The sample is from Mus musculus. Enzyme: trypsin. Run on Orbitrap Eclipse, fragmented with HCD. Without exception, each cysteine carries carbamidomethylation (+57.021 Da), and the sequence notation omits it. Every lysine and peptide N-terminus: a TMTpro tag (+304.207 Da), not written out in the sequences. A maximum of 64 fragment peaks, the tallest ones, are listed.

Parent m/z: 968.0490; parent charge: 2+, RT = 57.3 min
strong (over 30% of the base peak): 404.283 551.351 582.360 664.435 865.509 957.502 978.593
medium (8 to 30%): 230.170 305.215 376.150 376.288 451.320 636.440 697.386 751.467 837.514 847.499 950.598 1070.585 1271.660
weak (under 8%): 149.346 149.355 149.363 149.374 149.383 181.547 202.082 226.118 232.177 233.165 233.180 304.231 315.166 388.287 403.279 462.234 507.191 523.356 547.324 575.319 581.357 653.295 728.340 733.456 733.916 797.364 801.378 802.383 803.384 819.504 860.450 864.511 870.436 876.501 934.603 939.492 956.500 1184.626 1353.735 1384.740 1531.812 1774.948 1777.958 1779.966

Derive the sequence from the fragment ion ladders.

Precursor at m/z 968.0490 and 2+, hence neutral mass 1934.083 Da.

Starting from water plus a proton (19.018), the y series reads from the C-terminus:
y1 451.320: +432.302 = K(+304.21)
y2 582.360: +131.040 = M
y3 697.386: +115.026 = D
y4 860.450: +163.064 = Y
y5 957.502: +97.052 = P
y6 1070.585: +113.083 = L/I
y7 1184.626: +114.041 = N
y8 1271.660: +87.034 = S
y9 1384.740: +113.080 = L/I
y10 1531.812: +147.072 = F
Delta (MH+ - last y): 403.28 = V with the terminal +304.21

b ladder as read from the N-terminus, with a proton (1.007) as the base:
b1 404.283: +403.276 = V with the terminal +304.21
b2 551.351: +147.068 = F
b3 664.435: +113.084 = L/I
b4 751.467: +87.032 = S
b5 865.509: +114.042 = N
b6 978.593: +113.084 = L/I
b? 1353.735: +375.142 = an unassigned stretch
Gap from the last b ion to MH+ - H2O: 563.35 = a mass that would fit K(+304.21) + M

Peptide matched to the spectrum: VFISNIPYDMK, computed mass 1934.083 Da. The ladders do not distinguish L from I.

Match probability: 99%
Peak labels: y(1) 451.320; y(2) 582.360; y(3) 697.386; y(4) 860.450; y(5) 957.502; y(6) 1070.585; y(7) 1184.626; y(8) 1271.660; y(9) 1384.740; y(10) 1531.812; b(1) 404.283; b(2) 551.351; b(3) 664.435; b(4) 751.467; b(5) 865.509; b(6) 978.593; b(9) 1353.735; y(5)-H2O 939.492; b(4)-H2O 733.456; b(5)-H2O 847.499; a(1) 376.288; a(2) 523.356; a(3) 636.440; a(5) 837.514; a(6) 950.598; internal SN 202.082; internal ISN 315.166; internal PYD 376.150; internal FISN 462.234; internal PYDM 507.191; cleaved tag 305.215